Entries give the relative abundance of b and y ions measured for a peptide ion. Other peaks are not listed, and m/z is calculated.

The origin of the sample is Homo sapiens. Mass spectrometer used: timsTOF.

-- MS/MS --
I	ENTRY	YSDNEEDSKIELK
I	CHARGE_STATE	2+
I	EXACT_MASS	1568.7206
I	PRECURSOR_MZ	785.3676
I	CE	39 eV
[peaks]
pico 260.197 intens. 50 <y2>
pico 366.130 intens. 70 <b3>
pico 389.239 intens. 100 <y3>
pico 502.324 intens. 65 <y4>
pico 609.215 intens. 34 <b5>
pico 717.451 intens. 27 <y6>
pico 738.258 intens. 28 <b6>
pico 832.477 intens. 27 <y7>
pico 853.285 intens. 67 <b7>
pico 961.520 intens. 60 <y8>
pico 1068.412 intens. 36 <b9>
pico 1090.563 intens. 33 <y9>
pico 1181.496 intens. 33 <b10>
pico 1204.606 intens. 55 <y10>
pico 1423.622 intens. 27 <b12>

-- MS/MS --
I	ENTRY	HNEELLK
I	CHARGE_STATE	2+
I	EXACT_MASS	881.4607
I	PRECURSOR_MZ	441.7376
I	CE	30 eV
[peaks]
pico 373.281 intens. 21 <y3>
pico 381.152 intens. 88 <b3>
pico 502.324 intens. 26 <y4>
pico 510.194 intens. 100 <b4>
pico 623.278 intens. 59 <b5>
pico 736.362 intens. 18 <b6>
pico 745.409 intens. 24 <y6>

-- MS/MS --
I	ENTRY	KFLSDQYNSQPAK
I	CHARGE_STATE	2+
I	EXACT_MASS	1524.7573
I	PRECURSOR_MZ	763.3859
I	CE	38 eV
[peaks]
pico 276.171 intens. 57 <b2>
pico 315.203 intens. 54 <y3>
pico 530.293 intens. 77 <y5>
pico 591.314 intens. 35 <b5>
pico 644.336 intens. 40 <y6>
pico 719.372 intens. 36 <b6>
pico 807.400 intens. 93 <y7>
pico 1050.485 intens. 23 <y9>
pico 1137.517 intens. 49 <y10>
pico 1211.569 intens. 43 <b10>
pico 1250.601 intens. 100 <y11>
pico 1397.670 intens. 17 <y12>

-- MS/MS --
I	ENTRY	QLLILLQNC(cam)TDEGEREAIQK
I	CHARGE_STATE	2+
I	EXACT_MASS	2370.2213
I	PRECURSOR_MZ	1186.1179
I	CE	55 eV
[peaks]
pico 355.234 intens. 62 <b3>
pico 468.318 intens. 100 <b4>
pico 581.402 intens. 98 <b5>
pico 822.545 intens. 35 <b7>
pico 930.500 intens. 98 <y8>
pico 1275.618 intens. 48 <y11>

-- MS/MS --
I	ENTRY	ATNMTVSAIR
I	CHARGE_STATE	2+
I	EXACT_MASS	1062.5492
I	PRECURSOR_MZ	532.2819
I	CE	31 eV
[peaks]
pico 287.135 intens. 21 <b3>
pico 288.203 intens. 39 <y2>
pico 418.175 intens. 28 <b4>
pico 446.272 intens. 70 <y4>
pico 519.223 intens. 23 <b5>
pico 545.341 intens. 81 <y5>
pico 618.292 intens. 16 <b6>
pico 646.388 intens. 100 <y6>
pico 777.429 intens. 33 <y7>
pico 891.472 intens. 43 <y8>
pico 992.519 intens. 14 <y9>

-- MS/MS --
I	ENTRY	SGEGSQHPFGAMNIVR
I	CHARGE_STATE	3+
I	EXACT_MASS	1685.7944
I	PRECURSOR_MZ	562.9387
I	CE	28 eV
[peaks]
pico 501.314 intens. 15 <y4>
pico 502.771 intens. 47 <y9^2>
pico 546.215 intens. 73 <b6>
pico 571.300 intens. 56 <y10^2>
pico 703.392 intens. 44 <y6>
pico 707.356 intens. 100 <y13^2>
pico 760.413 intens. 47 <y7>
pico 771.878 intens. 60 <y14^2>
pico 907.482 intens. 11 <y8>
pico 1004.535 intens. 49 <y9>
pico 1055.454 intens. 28 <b11>
pico 1141.594 intens. 26 <y10>

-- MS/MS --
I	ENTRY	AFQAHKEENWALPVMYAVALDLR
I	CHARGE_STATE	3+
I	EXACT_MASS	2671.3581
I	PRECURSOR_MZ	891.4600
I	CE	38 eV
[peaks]
pico 403.230 intens. 74 <y3>
pico 516.314 intens. 59 <y4>
pico 555.267 intens. 79 <b5>
pico 624.344 intens. 92 <y11^2>
pico 656.807 intens. 29 <b11^2>
pico 680.886 intens. 91 <y12^2>
pico 683.362 intens. 45 <b6>
pico 686.420 intens. 59 <y6>
pico 713.349 intens. 56 <b12^2>
pico 757.457 intens. 49 <y7>
pico 761.875 intens. 73 <b13^2>
pico 811.410 intens. 100 <b14^2>
pico 812.405 intens. 32 <b7>
pico 876.930 intens. 70 <b15^2>
pico 920.520 intens. 29 <y8>
pico 993.980 intens. 39 <b17^2>
pico 995.509 intens. 79 <y17^2>
pico 1043.514 intens. 77 <b18^2>
pico 1051.560 intens. 51 <y9>
pico 1150.629 intens. 12 <y10>
pico 1247.682 intens. 31 <y11>
pico 1312.607 intens. 43 <b11>
pico 1425.691 intens. 47 <b12>

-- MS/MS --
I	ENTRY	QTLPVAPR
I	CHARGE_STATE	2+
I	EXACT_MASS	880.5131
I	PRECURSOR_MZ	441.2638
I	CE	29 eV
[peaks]
pico 272.172 intens. 17 <y2>
pico 343.198 intens. 20 <b3>
pico 343.209 intens. 50 <y3>
pico 442.277 intens. 5 <y4>
pico 539.319 intens. 39 <b5>
pico 539.330 intens. 100 <y5>
pico 652.414 intens. 43 <y6>
pico 753.462 intens. 18 <y7>

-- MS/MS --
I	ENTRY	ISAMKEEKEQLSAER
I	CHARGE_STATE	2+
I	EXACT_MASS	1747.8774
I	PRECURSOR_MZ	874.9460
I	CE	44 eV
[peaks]
pico 272.160 intens. 8 <b3>
pico 375.199 intens. 86 <y3>
pico 462.231 intens. 52 <y4>
pico 531.296 intens. 50 <b5>
pico 575.315 intens. 66 <y5>
pico 660.339 intens. 7 <b6>
pico 789.381 intens. 37 <b7>
pico 832.416 intens. 59 <y7>
pico 917.476 intens. 100 <b8>
pico 960.511 intens. 68 <y8>
pico 1089.553 intens. 44 <y9>
pico 1218.596 intens. 17 <y10>
pico 1287.661 intens. 31 <b11>
pico 1346.691 intens. 100 <y11>